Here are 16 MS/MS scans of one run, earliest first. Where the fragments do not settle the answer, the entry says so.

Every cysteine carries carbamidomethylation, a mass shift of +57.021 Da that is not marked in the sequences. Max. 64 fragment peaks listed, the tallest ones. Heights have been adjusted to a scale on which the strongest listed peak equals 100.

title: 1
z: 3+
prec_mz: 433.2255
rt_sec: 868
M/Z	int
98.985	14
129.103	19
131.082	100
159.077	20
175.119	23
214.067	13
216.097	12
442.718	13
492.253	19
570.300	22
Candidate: SAGVVHSVDRDR
Conf.: strong
Mods: none | Calculated mass: 1296.6535 Da | Matched intensity: 82%
What each peak is: a2 at 131.08 | b2 at 159.08 | y1 at 175.12 | b3 at 216.10 | y7^2 at 442.72 | y8^2 at 492.25 | y10^2 at 570.30

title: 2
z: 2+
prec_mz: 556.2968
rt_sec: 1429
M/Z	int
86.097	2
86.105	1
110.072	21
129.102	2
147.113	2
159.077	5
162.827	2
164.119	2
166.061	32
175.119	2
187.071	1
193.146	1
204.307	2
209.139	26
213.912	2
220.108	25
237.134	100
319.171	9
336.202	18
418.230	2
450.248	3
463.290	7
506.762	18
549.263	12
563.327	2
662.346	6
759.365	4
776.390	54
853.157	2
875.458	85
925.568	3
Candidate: VHVNITEGSR
Conf.: very strong
Mods: none | Calculated mass: 1110.5782 Da | Matched intensity: 82%
What each peak is: imm(L/I) at 86.10 | imm(H) at 110.07 | internal EG-28 at 159.08 | y1 at 175.12 | internal EG at 187.07 | a2 at 209.14 | b2 at 237.13 | y3 at 319.17 | b3 at 336.20 | b4 at 450.25 | y9^2 at 506.76 | y5 at 549.26 | b5 at 563.33 | y6 at 662.35 | y7-17 at 759.37 | y7 at 776.39 | y8 at 875.46

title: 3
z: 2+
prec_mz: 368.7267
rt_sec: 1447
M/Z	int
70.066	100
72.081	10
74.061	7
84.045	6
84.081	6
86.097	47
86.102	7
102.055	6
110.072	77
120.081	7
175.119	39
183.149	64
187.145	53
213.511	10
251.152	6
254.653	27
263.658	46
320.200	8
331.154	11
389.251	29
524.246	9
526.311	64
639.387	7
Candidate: none found

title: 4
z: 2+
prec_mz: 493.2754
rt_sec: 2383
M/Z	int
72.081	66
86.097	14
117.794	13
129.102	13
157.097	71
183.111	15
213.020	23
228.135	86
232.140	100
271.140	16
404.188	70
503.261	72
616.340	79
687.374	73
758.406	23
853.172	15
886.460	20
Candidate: VGAAALVGDGR
Conf.: very strong
Mods: none | Calculated mass: 984.5352 Da | Matched intensity: 91%
What each peak is: imm(V) at 72.08 | imm(L/I) at 86.10 | a2 at 129.10 | b2 at 157.10 | b3 at 228.14 | y2 at 232.14 | internal GAAA at 271.14 | y4 at 404.19 | y5 at 503.26 | y6 at 616.34 | y7 at 687.37 | y8 at 758.41 | y10 at 886.46

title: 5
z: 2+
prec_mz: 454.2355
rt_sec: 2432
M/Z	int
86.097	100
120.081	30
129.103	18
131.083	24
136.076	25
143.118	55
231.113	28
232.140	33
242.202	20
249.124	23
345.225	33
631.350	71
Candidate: EFGTQLGR
Conf.: strong
Mods: none | Calculated mass: 906.4559 Da | Matched intensity: 63%
What each peak is: imm(L/I) at 86.10 | imm(F) at 120.08 | y2 at 232.14 | a2 at 249.12 | y3 at 345.23 | y6 at 631.35

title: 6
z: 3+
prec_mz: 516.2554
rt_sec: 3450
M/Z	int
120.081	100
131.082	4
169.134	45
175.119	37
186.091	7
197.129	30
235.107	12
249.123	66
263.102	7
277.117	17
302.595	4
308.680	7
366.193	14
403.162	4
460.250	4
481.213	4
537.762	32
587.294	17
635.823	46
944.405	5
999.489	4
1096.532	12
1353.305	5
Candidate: FEPVLDDDRGIDR
Conf.: weak
Close rivals: FEPVIDDDRGLDR, weak
The sequence fits with Ile and with Leu.
What each peak is, taking the likeliest candidate: imm(F) at 120.08 | internal PV-28 at 169.13 | y1 at 175.12 | internal PV at 197.13 | a2 at 249.12 | b2 at 277.12 | y5^2 at 308.68 | y6^2 at 366.19 | y4 at 460.25 | y9^2 at 537.76 | y10^2 at 587.29 | y11^2 at 635.82 | y8-17 at 944.41

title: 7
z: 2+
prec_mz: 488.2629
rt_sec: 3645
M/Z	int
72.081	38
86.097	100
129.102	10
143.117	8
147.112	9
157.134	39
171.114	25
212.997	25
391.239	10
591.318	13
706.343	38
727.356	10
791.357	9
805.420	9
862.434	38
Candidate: LGVDAELMK
Conf.: very strong
Mods: none | Calculated mass: 974.5107 Da | Matched intensity: 78%
What each peak is: imm(V) at 72.08 | imm(L/I) at 86.10 | y1-18 at 129.10 | a2 at 143.12 | y1 at 147.11 | b2 at 171.11 | y3 at 391.24 | y5 at 591.32 | y6 at 706.34 | y7 at 805.42 | y8 at 862.43

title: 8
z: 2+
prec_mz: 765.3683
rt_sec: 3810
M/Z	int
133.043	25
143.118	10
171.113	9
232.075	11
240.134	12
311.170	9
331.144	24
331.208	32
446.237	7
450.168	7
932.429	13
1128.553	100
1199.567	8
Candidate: AVCAPVEEIDDGVR
Conf.: strong
Mods: only the fixed ones | Calculated mass: 1528.7192 Da | Matched intensity: 90%
What each peak is: imm(C(cam)) at 133.04 | a2 at 143.12 | b2 at 171.11 | internal CA at 232.08 | b3 at 331.14 | y3 at 331.21 | y4 at 446.24 | y8 at 932.43 | y10 at 1128.55 | y11 at 1199.57

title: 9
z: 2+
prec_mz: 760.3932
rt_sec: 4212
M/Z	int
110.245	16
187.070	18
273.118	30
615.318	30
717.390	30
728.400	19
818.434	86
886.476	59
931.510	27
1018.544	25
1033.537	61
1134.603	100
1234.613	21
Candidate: GSQITFSALGQSAPR
Conf.: strong
Mods: none | Calculated mass: 1518.7791 Da | Matched intensity: 38%
What each peak is: b3 at 273.12 | y6 at 615.32 | y7 at 728.40 | y9 at 886.48 | y10 at 1033.54
Looks chimeric with: GEVDTSITAELGTAR (2+), giving b2 at 187.07 | y7 at 717.39 | y8 at 818.43 | y9 at 931.51 | y10 at 1018.54

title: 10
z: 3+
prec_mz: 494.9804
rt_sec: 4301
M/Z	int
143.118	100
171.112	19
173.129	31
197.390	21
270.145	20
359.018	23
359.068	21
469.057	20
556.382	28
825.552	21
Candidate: GITVSTVGLVPAIKK
Conf.: weak
What each peak is: a2 at 143.12 | b2 at 171.11 | y5 at 556.38 | y8 at 825.55

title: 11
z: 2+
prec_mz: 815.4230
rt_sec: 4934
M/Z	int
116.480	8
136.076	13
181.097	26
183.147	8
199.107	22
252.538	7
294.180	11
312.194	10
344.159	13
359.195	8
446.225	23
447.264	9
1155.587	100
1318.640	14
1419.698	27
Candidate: IPTYPDVALVDSPDK
Conf.: strong
Mods: none | Calculated mass: 1628.8298 Da | Matched intensity: 88%
What each peak is: imm(Y) at 136.08 | internal PT-18 at 181.10 | a2 at 183.15 | internal PT at 199.11 | b3-18 at 294.18 | b3 at 312.19 | y3 at 359.20 | y4 at 446.23 | y11 at 1155.59 | y12 at 1318.64 | y13 at 1419.70

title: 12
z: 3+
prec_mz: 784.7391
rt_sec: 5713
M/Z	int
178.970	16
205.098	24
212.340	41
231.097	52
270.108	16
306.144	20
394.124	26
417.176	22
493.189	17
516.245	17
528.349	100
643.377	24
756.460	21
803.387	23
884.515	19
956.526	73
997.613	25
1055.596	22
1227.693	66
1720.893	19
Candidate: FGTEVVYDDVTELQLDGPVKK
Conf.: strong
Mods: none | Calculated mass: 2351.1897 Da | Matched intensity: 66%
What each peak is: b2 at 205.10 | internal TE at 231.10 | internal DGP at 270.11 | b3 at 306.14 | internal YDD at 394.12 | b4-18 at 417.18 | internal VYDD at 493.19 | b5-18 at 516.25 | y5 at 528.35 | y6 at 643.38 | y7 at 756.46 | y8 at 884.52 | y11 at 1227.69

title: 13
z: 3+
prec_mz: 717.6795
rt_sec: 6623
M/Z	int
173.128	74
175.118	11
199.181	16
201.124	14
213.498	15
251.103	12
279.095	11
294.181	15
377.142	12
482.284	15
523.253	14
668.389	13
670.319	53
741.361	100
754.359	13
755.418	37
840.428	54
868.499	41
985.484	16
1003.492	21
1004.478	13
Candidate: LIENTEAVDYYVAFDNFK
Conf.: strong
Mods: none | Calculated mass: 2150.0208 Da | Matched intensity: 53%
What each peak is: a2 at 199.18 | y2 at 294.18 | y4 at 523.25 | y5 at 670.32 | y6 at 741.36 | b7-17 at 754.36 | y7 at 840.43 | b9 at 985.48 | y8 at 1003.49
Looks chimeric with: SIQGYLGDGYEVLSSVGHIR (3+), giving y1 at 175.12 | b2 at 201.12 | y4 at 482.28 | y6 at 668.39 | y7 at 755.42 | y8 at 868.50

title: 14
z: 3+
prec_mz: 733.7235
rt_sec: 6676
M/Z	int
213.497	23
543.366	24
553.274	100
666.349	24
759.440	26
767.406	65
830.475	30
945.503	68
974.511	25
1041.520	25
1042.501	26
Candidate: EVALREEFPTFLTLGAYSR
Conf.: weak
What each peak is: y5 at 553.27 | y6 at 666.35 | y7 at 767.41 | b8 at 974.51

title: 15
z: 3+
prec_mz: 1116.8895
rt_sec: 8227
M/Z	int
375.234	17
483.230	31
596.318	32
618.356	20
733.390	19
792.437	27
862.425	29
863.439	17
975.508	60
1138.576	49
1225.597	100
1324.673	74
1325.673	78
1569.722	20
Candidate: RNPDLPVTENDSTELETIVSYIEDSGVTVR
Conf.: strong
Mods: none | Calculated mass: 3347.6369 Da | Matched intensity: 94%
What each peak is: y3 at 375.23 | b4 at 483.23 | b5 at 596.32 | y6 at 618.36 | y7 at 733.39 | b7 at 792.44 | y8 at 862.43 | y9 at 975.51 | y10 at 1138.58 | y11 at 1225.60 | y12 at 1324.67 | y12 M+1 at 1325.67

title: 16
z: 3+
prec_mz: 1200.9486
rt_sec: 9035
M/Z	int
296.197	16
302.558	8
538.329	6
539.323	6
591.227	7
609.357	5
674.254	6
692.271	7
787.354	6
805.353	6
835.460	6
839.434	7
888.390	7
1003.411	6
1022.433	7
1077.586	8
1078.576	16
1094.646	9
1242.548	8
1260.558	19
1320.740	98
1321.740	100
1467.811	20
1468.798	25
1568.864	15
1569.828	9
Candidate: not identified

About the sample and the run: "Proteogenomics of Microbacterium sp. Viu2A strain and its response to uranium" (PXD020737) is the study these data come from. Sample organism: Microbacterium sp. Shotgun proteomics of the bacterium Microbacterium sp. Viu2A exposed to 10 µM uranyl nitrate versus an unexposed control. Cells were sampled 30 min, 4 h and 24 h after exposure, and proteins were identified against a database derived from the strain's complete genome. Sample details: strain: Viu2A. Digestion enzyme: trypsin. Instrument: Q Exactive HF.